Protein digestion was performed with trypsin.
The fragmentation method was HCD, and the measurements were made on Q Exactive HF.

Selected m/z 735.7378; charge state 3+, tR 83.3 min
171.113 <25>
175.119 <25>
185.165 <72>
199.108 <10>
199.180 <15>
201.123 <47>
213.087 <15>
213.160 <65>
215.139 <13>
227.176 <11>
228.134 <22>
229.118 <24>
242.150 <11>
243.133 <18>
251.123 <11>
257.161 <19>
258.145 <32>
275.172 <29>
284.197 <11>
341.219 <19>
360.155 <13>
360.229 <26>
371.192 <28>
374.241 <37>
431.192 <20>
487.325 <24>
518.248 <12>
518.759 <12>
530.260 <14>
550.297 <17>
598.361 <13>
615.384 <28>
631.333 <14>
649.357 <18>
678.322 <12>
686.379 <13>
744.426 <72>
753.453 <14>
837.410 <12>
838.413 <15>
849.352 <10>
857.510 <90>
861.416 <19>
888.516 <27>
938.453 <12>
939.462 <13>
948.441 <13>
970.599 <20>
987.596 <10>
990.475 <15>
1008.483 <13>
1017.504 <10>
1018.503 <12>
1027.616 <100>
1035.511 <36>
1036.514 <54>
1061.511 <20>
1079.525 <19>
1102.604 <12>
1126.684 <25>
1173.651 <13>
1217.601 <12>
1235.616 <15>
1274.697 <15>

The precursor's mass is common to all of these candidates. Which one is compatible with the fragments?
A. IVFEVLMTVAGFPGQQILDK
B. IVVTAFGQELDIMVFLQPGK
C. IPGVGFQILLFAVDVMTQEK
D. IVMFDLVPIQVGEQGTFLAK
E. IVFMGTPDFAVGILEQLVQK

(E)
Match counts for b and y ions: 4 for A, 1 for B, 0 for C, 1 for D and 15 for E.

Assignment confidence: very high
Peak annotations: y_2 275.17, y_3 374.24, y_4 487.33, y_5 615.38, y_6 744.43, y_7 857.51, y_8 970.60, y_9 1027.62, y_10 1126.68, b_2 213.16, b_3 360.23, b_8 861.42, b_9 1008.48, b_10 1079.53, b_12 1235.62, y_2-H2O 257.16, y_2-NH3 258.15, y_5-NH3 598.36, b_6-H2O 631.33, b_9-H2O 990.48, b_10-H2O 1061.51, b_12-H2O 1217.60, a_2 185.17, internal-AV 171.11, internal-TP 199.11, internal-IL-CO 199.18, internal-PD 213.09, internal-LE-CO 215.14, internal-IL 227.18, internal-VQ 228.13, internal-QL 242.15, internal-LE 243.13, internal-GIL 284.20, internal-QLV 341.22, internal-PDF 360.16, internal-LEQ 371.19, internal-PDFA 431.19, internal-PDFAV 530.26
Another precursor seems to contribute: DIIGGILAVTDVPTTADFLDR, 3+, precursor 734.73. Ions: y_1 175.12, b_2 229.12, y_4 550.30, b_8 753.45, y_7 837.41, y_8 938.45, y_9 1035.51